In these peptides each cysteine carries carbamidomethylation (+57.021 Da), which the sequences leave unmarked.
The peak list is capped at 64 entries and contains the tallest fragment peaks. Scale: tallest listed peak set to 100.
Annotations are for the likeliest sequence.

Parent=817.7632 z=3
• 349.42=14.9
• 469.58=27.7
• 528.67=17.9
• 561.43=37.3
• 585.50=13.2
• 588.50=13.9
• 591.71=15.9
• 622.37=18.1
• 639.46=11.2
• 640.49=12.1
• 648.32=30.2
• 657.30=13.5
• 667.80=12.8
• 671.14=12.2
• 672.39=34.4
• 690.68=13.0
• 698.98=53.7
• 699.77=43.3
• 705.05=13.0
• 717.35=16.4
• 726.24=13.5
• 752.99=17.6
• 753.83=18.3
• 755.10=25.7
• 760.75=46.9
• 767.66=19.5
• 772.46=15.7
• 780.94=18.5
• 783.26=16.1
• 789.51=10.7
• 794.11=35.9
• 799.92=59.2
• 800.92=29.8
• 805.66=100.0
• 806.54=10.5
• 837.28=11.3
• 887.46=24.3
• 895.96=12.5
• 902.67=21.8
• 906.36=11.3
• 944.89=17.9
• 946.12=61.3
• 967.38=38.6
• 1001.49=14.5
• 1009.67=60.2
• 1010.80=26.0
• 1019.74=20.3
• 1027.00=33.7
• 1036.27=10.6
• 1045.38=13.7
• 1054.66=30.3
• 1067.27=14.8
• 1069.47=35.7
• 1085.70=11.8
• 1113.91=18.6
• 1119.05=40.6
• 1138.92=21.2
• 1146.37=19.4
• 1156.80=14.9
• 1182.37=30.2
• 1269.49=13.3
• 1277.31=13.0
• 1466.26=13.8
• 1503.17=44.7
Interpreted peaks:
mz,ion
561.43,y_5
967.38,y_9
1054.66,y_10 +S
1182.37,y_11 +Q
591.71,y_11++
698.98,y_13++ +TL
1045.38,y_19++
1119.05,y_20++ +F
1156.80,b_10
946.12,b_17++
1067.27,b_19++ +QN
639.46,y_12-H2O++
887.46,b_16-H2O++
Best hit: LTFFRVYAGTLQSGSYVQNATK [99%]
Chemical formula: C112H171N29O33; Protein: Elongation factor G (fusA, A0A2T5IP98); Protein positions: 325-346; Organism: Trichococcus patagoniensis

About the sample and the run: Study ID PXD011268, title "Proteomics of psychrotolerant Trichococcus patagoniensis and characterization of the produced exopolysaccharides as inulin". This sample is of Trichococcus patagoniensis origin. Experimental condition: strain: DSM 18806T; material: cells; treatment: growth at 30 °C; extract: French press lysate, in-gel tryptic digest; fraction: gel slice a. Protease: trypsin. Instrument: LTQ Orbitrap; fragmentation: CID. Low-resolution MS/MS; allow 0.5 m/z on fragment masses.